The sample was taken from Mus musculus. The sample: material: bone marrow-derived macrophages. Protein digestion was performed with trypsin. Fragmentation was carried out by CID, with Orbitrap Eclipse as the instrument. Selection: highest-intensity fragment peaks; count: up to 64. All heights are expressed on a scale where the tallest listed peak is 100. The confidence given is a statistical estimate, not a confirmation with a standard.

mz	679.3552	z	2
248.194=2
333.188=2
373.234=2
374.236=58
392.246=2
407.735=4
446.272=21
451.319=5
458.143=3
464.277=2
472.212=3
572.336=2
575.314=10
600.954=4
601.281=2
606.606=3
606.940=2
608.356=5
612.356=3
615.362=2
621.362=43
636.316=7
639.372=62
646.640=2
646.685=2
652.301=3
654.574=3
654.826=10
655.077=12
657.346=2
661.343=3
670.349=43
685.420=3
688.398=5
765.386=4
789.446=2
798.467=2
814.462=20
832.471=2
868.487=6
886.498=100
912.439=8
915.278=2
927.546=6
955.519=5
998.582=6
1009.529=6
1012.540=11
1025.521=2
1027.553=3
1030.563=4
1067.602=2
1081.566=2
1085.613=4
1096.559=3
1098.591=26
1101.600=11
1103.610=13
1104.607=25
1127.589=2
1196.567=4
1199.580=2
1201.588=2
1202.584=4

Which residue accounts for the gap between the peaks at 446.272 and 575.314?
The separation is 129.042, consistent with glutamate (E) at residue mass 129.043.

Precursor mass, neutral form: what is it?
The value is 1356.696 Da, the product of (m/z − 1.00728) and 2.

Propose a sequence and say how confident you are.
#1 (tmtpro)-S(ph)PTLELASR	0.99

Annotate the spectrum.
333.188 -> y3, 446.272 -> y4, 472.212 -> b1, 572.336 -> b3-H3PO4, 575.314 -> y5, 652.301 -> b3-H2O, 670.349 -> precursor-H2O 2+, 685.420 -> b4-H3PO4, 688.398 -> y6, 765.386 -> b4-H2O, 789.446 -> y7, 814.462 -> b5-H3PO4, 868.487 -> y8-H2O, 886.498 -> y8, 912.439 -> b5, 927.546 -> b6-H3PO4, 998.582 -> b7-H3PO4, 1025.521 -> b6, 1085.613 -> b8-H3PO4, 1096.559 -> b7